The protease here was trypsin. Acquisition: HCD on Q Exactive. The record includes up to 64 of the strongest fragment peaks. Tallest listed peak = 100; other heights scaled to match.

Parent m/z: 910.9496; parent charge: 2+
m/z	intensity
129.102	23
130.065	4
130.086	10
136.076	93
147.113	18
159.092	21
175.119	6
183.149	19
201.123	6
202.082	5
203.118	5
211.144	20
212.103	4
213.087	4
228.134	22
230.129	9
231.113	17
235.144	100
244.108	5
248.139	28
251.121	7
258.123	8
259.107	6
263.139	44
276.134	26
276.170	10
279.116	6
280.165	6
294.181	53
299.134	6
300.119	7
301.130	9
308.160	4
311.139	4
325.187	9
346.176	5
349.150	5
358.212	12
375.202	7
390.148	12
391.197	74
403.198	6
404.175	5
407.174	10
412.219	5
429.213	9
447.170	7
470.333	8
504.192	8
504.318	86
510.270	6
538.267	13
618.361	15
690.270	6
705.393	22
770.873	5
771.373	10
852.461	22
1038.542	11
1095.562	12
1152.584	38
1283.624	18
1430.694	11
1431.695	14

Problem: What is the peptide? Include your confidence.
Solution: YVQFMGGWFSNPIFK
How sure: firm
Other contenders: -

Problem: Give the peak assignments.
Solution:
ion	m/z
y1-H2O	129.102
y1-NH3	130.086
immonium Y	136.076
y1	147.113
immonium W	159.092
internal PI-CO	183.149
internal SN	202.082
internal PI	211.144
internal NP	212.103
internal VQ	228.134
a2	235.144
internal GW	244.108
internal QF-CO	248.139
internal FM-CO	251.121
b2	263.139
internal QF	276.134
y2-H2O	276.170
internal FM	279.116
y2	294.181
internal SNP	299.134
internal GGW	301.130
internal NPI	325.187
internal FSN	349.150
internal PIF	358.212
internal VQF	375.202
b3	391.197
internal QFM	407.174
internal SNPI	412.219
y4	504.318
a4	510.270
b4	538.267
y5	618.361
y6	705.393
y13-H2O(2+)	770.873
y13-NH3(2+)	771.373
y7	852.461
y8	1038.542
y9	1095.562
y10	1152.584
y11	1283.624
y12	1430.694
y12+i	1431.695

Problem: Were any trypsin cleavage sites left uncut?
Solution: Zero.

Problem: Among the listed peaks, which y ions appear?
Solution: y1, y2, y4, y5, y6, y7, y8, y9, y10, y11 and y12.